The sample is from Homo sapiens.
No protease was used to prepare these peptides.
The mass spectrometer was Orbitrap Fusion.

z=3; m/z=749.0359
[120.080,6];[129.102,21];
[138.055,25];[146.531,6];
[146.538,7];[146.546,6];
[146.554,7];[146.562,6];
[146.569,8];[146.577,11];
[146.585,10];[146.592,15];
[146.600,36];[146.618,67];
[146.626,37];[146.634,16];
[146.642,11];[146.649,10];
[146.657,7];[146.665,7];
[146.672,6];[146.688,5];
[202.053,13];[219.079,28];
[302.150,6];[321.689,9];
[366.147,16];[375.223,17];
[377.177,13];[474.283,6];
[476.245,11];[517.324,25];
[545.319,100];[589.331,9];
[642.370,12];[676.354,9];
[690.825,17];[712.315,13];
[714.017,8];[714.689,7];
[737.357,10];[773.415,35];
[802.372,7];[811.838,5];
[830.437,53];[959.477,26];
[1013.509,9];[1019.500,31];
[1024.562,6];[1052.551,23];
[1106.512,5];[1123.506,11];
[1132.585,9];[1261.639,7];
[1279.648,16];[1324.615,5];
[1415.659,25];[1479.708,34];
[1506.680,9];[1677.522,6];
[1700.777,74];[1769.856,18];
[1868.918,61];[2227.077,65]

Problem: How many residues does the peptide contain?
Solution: Residue count: 21.

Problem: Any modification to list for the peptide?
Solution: Yep: oxidation on M12.

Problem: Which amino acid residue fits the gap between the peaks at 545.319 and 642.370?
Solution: The distance between the peaks is 97.051, which fits the residue mass of proline (P), 97.053.

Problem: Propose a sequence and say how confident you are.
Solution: RIFGAPPPSESM(ox)EGPSLVRDS
P(correct): 99%
Close rivals: none in contention

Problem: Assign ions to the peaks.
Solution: [(120.080, "imm. F"), (321.689, "b6^2"), (377.177, "y3"), (474.283, "b4"), (476.245, "y4"), (517.324, "a5"), (545.319, "b5"), (589.331, "y5"), (642.370, "b6"), (773.415, "y7"), (802.372, "y15^2"), (830.437, "y8"), (959.477, "y9"), (1024.562, "a10"), (1052.551, "b10"), (1106.512, "y10"), (1415.659, "b13"), (1506.680, "y14"), (1700.777, "y16"), (1769.856, "b17"), (1868.918, "b18")]

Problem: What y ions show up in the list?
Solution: y3, y4, y5, y7, y8, y9, y10, y14, y15 and y16.

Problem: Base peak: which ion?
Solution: The peak at m/z 545.319 is b5: the first 5 residues (RIFGA), charge 1+.